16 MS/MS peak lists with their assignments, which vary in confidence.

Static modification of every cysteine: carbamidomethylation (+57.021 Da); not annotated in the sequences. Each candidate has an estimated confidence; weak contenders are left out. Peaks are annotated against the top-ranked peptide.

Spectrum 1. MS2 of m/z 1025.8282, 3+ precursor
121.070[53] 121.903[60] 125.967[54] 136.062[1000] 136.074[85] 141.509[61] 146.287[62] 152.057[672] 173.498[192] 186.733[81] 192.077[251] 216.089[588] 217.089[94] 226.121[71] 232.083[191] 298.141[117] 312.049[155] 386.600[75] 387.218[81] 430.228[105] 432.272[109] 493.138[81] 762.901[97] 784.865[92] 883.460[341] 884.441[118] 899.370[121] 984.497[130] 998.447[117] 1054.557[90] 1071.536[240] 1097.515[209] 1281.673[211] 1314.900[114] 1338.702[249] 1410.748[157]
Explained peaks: -
Hits: unidentified

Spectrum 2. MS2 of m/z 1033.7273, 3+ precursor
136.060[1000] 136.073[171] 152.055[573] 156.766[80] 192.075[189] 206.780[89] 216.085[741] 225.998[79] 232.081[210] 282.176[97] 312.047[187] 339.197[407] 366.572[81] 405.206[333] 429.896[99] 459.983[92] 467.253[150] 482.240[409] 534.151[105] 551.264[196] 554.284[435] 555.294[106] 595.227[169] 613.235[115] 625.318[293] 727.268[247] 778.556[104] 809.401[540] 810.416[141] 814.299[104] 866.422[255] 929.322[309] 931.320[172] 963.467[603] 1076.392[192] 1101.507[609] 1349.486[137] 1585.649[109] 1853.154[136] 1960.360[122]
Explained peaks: -
Hits: unassigned

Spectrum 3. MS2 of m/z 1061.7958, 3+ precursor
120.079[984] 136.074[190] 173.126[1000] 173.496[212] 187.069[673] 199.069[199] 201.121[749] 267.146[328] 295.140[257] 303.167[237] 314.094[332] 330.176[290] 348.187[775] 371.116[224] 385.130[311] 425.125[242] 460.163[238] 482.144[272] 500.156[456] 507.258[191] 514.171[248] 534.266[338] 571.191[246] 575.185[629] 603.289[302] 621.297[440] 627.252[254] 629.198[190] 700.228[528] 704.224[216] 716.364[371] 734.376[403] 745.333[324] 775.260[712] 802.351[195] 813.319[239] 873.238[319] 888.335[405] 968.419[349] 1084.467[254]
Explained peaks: -
Hits: unidentified

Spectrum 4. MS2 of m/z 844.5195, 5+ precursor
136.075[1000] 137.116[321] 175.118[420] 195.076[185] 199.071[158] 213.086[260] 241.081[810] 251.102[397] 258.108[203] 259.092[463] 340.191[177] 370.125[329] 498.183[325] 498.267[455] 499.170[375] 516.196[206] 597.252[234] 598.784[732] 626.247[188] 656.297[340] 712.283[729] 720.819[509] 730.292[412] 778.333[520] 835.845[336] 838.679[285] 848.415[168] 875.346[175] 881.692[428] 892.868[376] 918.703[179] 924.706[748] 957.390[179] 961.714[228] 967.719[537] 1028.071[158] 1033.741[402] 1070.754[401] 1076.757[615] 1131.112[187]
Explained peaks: 136.075 [imm(Y)] | 241.081 [b2-NH3] | 924.706 [y22^3+] | 598.784 [y9^2+] | 712.283 [b6-H2O] | 967.719 [y23^3+] | 778.333 [y12^2+] | 720.819 [y11^2+] | 259.092 [int EE] | 881.692 [y21^3+] | 175.118 [y1] | 730.292 [b6] | 892.868 [y14^2+] | 499.170 [b4-NH3] | 656.297 [y10^2+] | 835.845 [y13^2+] | 370.125 [b3-NH3] | 498.183 [b4-H2O] | 838.679 [y20^3+] | 597.252 [b5-H2O] | 516.196 [b4] | 258.108 [b2] | 957.390 [y15^2+] | 340.191 [y5^2+] | 875.346 [b7-H2O]
Hits:
* QEEEVDYES(ph)EEEEEREGEENDDEDMQEERNPHR, probability 99%
Calculated monoisotopic mass: 4217.5673 Da
Mass error: -1.5 ppm
Backbone bonds with an ion: 16 of 32
Protein match: DNA-directed RNA polymerase I subunit RPA1 (POLR1A, O95602)
Location: 1421-1453
Residues whose order the peaks leave open: Q1-E2, V5-D6, Y7-E10, E14-E18, M25-E28, R29-H32

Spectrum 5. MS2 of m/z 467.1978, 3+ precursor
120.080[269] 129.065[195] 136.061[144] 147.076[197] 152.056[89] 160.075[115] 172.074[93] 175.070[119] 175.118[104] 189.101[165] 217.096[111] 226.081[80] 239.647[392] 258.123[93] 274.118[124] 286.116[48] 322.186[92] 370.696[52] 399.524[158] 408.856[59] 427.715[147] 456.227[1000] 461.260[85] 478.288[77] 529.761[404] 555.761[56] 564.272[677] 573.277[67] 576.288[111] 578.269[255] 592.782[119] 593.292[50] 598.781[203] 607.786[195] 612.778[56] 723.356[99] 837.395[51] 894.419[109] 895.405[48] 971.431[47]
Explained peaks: 456.227 [y7^2+] | 564.272 [y9-H3PO4^2+] | 529.761 [y8^2+] | 239.647 [y3^2+] | 120.080 [imm(F)] | 147.076 [a2] | 607.786 [y10-H3PO4^2+] | 427.715 [y6^2+] | 175.070 [b2] | 576.288 [y4-NH3] | 894.419 [y7-NH3] | 175.118 [y1] | 723.356 [y5-NH3] | 172.074 [int GN] | 322.186 [y2] | 461.260 [y3-NH3] | 478.288 [y3] | 370.696 [y5^2+] | 837.395 [y6-NH3]
Hits:
* SSS(ph)FGNFDRFR, probability 90%
* SS(ph)SFGNFDRFR, probability 5%
Calculated monoisotopic mass: 1398.5718 Da
Mass error: -0.1 ppm
Backbone bonds with an ion: 8 of 10
Protein match: SAM domain-containing protein SAMSN-1 (SAMSN1, Q9NSI8)
Location: 21-31
Residues whose order the peaks leave open: F7-D8

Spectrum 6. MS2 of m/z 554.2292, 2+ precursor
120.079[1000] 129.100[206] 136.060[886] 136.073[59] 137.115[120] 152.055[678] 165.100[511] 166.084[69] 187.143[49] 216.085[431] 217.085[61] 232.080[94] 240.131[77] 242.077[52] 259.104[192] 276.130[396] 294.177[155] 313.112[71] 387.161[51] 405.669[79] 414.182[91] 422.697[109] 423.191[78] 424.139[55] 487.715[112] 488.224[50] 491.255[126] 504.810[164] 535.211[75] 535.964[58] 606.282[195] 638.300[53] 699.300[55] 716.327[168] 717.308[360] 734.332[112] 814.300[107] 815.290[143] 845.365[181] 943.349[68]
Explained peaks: 120.079 [imm(F)] | 276.130 [b2] | 606.282 [y5-H3PO4] | 259.104 [b2-NH3] | 716.327 [b6-H3PO4] | 294.177 [y2] | 815.290 [y6-NH3] | 491.255 [y4-H3PO4] | 734.332 [y6-H3PO4] | 422.697 [b7-H3PO4^2+] | 814.300 [b6] | 423.191 [b7-H3PO4^2+ 13C] | 166.084 [y1] | 943.349 [y7-NH3] | 387.161 [b3-NH3]
Hits:
* FQQDS(ph)QKF, probability 99%
Calculated monoisotopic mass: 1106.4434 Da
Mass error: +0.4 ppm
Backbone bonds with an ion: 3 of 7
Protein match: Arf-GAP with coiled-coil, ANK repeat and PH domain-containing protein 2 (ACAP2, Q15057)
Location: 771-778
Residues whose order the peaks leave open: F1-Q2, Q3-Q6

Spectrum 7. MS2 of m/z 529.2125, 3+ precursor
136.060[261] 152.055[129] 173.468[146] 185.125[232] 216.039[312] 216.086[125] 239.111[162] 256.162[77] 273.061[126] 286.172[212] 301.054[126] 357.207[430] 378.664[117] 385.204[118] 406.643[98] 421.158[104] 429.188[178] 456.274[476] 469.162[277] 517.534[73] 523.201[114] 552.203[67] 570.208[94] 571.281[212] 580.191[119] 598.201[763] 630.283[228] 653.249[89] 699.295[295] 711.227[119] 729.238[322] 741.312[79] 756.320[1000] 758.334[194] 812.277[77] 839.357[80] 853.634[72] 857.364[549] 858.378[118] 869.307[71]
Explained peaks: 756.320 [y6] | 598.201 [b5] | 857.364 [y7] | 456.274 [y4] | 357.207 [y3] | 729.238 [b6] | 216.039 [imm(Y(ph))] | 699.295 [y5] | 469.162 [b4] | 185.125 [y1] | 286.172 [y2] | 429.188 [y7^2+] | 239.111 [b2] | 301.054 [int GY(ph)] | 273.061 [int GY(ph)-CO] | 580.191 [b5-H2O] | 711.227 [b6-H2O] | 858.378 [y7 13C] | 378.664 [y6^2+] | 523.201 [p-H2O^3+] | 406.643 [b7-H2O^2+] | 570.208 [a5] | 839.357 [y7-H2O] | 812.277 [b7-H2O]
Hits:
* HTDDEMTGY(ph)VATR(+10), probability 99%
Calculated monoisotopic mass: 1584.6155 Da
Mass error: +0.1 ppm
Backbone bonds with an ion: 10 of 12
Protein match: Mitogen-activated protein kinase 14 (MAPK14, Q16539)
Location: 174-186
Residues whose order the peaks leave open: H1-T2

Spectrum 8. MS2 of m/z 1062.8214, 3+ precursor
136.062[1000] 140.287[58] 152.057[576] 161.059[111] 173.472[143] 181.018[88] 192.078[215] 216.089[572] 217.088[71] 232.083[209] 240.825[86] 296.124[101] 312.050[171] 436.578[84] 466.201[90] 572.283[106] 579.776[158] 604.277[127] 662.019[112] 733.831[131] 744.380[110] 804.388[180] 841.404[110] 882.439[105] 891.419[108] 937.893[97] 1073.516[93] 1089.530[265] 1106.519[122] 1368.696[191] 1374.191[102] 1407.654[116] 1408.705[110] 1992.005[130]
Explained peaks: -
Hits: none found

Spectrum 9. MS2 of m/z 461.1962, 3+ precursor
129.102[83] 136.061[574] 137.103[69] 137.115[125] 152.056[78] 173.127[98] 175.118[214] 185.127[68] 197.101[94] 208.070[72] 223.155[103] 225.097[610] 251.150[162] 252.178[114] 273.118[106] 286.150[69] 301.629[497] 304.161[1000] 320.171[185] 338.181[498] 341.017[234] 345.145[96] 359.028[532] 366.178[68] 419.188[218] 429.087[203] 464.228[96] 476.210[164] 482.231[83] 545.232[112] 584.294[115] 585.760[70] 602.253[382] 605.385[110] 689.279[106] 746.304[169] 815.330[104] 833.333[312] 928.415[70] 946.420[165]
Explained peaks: 304.161 [y2] | 225.097 [int SH] | 338.181 [b3] | 301.629 [y6-H3PO4^2+] | 602.253 [y6-H3PO4] | 833.333 [y9-H3PO4] | 419.188 [y3] | 175.118 [y1] | 320.171 [b3-H2O] | 746.304 [y8-H3PO4] | 946.420 [y10-H3PO4] | 476.210 [y4] | 251.150 [int HL] | 545.232 [y5-H3PO4] | 273.118 [y5-H3PO4^2+] | 689.279 [y7-H3PO4] | 223.155 [int HL-CO] | 173.127 [a2] | 345.145 [y7-H3PO4^2+] | 197.101 [int SH-CO] | 585.760 [y12-H3PO4^2+] | 286.150 [y2-H2O]
Hits:
* ISHLSGSGS(ph)GDER, probability 98%
Calculated monoisotopic mass: 1380.5671 Da
Mass error: -0.2 ppm
Backbone bonds with an ion: 5 of 12
Protein match: RNA-binding protein 15 (RBM15, Q96T37)
Location: 204-216
Residues whose order the peaks leave open: I1-H3, L4-S9

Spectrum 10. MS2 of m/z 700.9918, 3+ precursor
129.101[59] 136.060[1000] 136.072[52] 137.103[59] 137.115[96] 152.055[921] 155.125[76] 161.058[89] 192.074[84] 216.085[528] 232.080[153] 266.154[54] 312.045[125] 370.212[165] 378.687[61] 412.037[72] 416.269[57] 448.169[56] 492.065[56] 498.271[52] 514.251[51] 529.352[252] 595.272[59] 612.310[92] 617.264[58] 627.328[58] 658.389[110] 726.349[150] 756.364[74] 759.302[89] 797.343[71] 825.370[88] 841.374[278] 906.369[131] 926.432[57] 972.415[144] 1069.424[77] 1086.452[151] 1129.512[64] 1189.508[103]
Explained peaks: 841.374 [y7] | 529.352 [b5-H3PO4] | 370.212 [y3] | 1086.452 [y9] | 726.349 [y6] | 972.415 [y8] | 658.389 [b6-H3PO4] | 137.115 [y1-H2O] | 612.310 [y5] | 1069.424 [y9-NH3] | 155.125 [y1] | 756.364 [b6] | 1129.512 [b10] | 378.687 [b6^2+] | 595.272 [y5-NH3] | 627.328 [b5] | 926.432 [b8-H2O] | 416.269 [b4-H3PO4] | 266.154 [y2-NH3] | 498.271 [y4] | 514.251 [b4]
Hits:
* K(+8)S(ph)PLIESTANMDNNQSQK(+8), probability 99%
Calculated monoisotopic mass: 2099.9529 Da
Mass error: +0.3 ppm
Backbone bonds with an ion: 11 of 17
Protein match: Protein phosphatase 1 regulatory subunit 12A (PPP1R12A, O14974)
Location: 298-315
Residues whose order the peaks leave open: K1-L4, S7-A9, S16-Q17

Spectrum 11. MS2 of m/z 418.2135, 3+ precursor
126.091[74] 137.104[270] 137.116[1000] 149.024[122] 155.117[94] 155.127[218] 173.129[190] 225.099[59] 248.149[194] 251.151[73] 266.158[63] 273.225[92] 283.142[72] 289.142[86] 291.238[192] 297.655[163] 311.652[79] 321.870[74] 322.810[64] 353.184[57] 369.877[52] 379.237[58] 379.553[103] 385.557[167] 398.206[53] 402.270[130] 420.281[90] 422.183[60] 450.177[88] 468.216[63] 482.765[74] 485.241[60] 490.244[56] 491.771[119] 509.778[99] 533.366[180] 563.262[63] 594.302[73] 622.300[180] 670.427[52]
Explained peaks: 137.116 [y1-H2O] | 155.127 [y1] | 291.238 [y2] | 622.300 [b6-H3PO4] | 533.366 [y4] | 385.557 [p-H3PO4^3+] | 402.270 [y3-H2O] | 273.225 [y2-H2O] | 420.281 [y3] | 311.652 [b6-H3PO4^2+] | 485.241 [b5-H3PO4] | 379.237 [y6^2+] | 398.206 [b4-H3PO4] | 670.427 [y5]
Hits:
* S(ph)LTNSHLEK(+8)K(+8), probability 70%
* SLT(ph)NSHLEK(+8)K(+8), probability 20%
* SLTNS(ph)HLEK(+8)K(+8), probability 5%
Protein match: Sodium-coupled neutral amino acid symporter 1 (SLC38A1, Q9H2H9)
Location: 52-61

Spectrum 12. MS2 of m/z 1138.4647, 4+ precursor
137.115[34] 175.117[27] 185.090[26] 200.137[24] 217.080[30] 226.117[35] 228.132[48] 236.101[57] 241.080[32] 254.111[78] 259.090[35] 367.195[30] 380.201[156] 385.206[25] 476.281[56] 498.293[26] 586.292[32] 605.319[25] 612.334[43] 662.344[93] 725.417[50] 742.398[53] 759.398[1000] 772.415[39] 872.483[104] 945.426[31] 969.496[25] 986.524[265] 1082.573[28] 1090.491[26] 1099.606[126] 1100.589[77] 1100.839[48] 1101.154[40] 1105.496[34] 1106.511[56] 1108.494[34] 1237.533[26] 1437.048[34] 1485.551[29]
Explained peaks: -
Hits: no peptide assigned

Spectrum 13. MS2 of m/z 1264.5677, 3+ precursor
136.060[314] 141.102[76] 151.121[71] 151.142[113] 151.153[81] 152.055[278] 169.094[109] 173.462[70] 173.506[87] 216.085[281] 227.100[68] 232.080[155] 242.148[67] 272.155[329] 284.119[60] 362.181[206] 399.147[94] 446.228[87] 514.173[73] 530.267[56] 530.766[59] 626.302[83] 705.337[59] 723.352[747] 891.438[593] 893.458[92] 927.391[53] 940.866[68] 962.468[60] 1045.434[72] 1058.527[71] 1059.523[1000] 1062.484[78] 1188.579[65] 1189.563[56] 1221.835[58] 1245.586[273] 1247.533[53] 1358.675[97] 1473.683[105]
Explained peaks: -
Hits: no peptide assigned

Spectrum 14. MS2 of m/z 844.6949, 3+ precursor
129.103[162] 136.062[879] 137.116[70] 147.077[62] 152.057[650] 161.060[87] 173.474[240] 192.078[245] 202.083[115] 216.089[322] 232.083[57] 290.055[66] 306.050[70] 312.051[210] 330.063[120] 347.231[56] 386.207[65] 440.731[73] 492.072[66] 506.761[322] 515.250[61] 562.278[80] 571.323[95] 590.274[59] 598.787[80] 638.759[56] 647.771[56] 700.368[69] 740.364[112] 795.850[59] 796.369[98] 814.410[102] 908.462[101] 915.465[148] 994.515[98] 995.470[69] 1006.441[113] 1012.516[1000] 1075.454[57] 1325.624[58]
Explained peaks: -
Hits: not identified

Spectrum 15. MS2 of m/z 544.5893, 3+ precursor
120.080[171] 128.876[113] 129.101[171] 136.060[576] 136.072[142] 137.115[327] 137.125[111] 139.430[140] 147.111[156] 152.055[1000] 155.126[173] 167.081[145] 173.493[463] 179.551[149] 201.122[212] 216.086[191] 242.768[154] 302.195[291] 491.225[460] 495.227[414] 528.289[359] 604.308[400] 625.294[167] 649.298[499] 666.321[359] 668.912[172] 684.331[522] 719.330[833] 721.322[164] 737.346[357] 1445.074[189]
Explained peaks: -
Hits: unassigned

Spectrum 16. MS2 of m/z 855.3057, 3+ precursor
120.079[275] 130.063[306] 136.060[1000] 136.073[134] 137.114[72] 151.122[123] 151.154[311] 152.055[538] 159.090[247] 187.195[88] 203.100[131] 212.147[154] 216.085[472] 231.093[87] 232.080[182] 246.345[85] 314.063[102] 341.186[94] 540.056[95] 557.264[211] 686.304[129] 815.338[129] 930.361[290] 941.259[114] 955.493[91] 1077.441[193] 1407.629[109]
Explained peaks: -
Hits: not identified

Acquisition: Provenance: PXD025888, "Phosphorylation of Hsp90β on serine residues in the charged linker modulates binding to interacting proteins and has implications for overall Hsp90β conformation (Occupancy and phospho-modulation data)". The sample was taken from Homo sapiens. Source instrument: Orbitrap Fusion.